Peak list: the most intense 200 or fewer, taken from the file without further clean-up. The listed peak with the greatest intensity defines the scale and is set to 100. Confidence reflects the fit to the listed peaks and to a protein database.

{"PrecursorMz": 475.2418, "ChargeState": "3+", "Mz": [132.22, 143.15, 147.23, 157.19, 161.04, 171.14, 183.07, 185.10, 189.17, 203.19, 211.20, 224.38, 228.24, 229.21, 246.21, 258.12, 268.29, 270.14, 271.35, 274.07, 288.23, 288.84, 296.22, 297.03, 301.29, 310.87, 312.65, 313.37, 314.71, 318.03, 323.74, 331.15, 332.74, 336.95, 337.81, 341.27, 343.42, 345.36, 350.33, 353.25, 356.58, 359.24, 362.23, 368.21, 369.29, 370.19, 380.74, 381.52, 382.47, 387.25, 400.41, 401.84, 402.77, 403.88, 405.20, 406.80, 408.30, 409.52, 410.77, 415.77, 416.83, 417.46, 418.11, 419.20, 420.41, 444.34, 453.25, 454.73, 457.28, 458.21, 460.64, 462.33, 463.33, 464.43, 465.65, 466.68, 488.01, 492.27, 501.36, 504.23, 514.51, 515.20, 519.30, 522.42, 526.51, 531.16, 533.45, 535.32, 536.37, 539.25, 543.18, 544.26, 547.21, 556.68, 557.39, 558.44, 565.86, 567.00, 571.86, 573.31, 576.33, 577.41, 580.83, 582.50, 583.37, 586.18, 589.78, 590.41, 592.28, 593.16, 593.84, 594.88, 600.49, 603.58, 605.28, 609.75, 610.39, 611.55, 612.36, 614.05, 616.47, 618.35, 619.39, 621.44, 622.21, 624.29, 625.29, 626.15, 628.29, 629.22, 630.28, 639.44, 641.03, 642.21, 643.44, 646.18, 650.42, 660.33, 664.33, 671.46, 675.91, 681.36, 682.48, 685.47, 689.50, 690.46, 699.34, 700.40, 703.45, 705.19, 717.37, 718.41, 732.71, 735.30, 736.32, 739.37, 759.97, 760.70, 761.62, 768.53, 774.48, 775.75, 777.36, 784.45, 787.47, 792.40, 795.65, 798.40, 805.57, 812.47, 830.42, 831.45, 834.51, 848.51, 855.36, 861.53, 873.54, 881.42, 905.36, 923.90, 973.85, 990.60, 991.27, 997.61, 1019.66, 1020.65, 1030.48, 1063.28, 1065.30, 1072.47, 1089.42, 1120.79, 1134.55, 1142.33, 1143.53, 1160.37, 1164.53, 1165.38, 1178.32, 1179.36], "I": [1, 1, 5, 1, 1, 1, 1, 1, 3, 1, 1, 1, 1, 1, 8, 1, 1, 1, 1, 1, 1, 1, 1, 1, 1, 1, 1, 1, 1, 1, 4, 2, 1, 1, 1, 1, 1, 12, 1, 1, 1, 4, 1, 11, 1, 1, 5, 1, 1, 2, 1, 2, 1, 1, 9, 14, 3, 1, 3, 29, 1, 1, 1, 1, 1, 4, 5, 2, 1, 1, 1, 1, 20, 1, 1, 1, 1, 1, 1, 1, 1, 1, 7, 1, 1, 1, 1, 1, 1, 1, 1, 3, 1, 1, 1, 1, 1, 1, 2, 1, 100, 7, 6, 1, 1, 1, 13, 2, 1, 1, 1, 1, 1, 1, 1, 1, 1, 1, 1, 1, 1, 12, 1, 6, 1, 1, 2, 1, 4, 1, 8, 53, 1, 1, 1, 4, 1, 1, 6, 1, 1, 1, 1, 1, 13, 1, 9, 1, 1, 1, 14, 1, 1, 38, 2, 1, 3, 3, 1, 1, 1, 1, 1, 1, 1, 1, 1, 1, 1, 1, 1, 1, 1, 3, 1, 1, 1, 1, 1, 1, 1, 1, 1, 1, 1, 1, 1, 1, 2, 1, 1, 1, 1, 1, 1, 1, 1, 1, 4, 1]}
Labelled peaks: 147.23 y1 +K, 246.21 y2 +V, 359.24 y3 +I, 519.30 y4 +C[Carbamidomethyl], 453.25 b8++, 639.44 b11++ +C[Carbamidomethyl]IV, 444.34 b8-H2O++, 630.28 b11-H2O++, 405.20 a4, 589.78 b10++ or y10++
Rank 1: VFADC[Carbamidomethyl]IQAC[Carbamidomethyl]IVK (confidence 85%); or something unlisted (confidence 15%)
PTMs: carbamidomethylation on C5 and carbamidomethylation on C9 | Chemical formula: C62H102N16O18S2 | Calculated mass: 1422.6999 Da | Matched intensity: 22% | Backbone bonds with an ion: 4 of 11 | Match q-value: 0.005 | Precursor neutral mass: 1422.704 Da | Order not shown by the fragments: V1-A8

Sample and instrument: Proteins were cut into peptides with trypsin. Measured on LTQ Orbitrap. The fragment scans are low resolution (about ±0.5 m/z).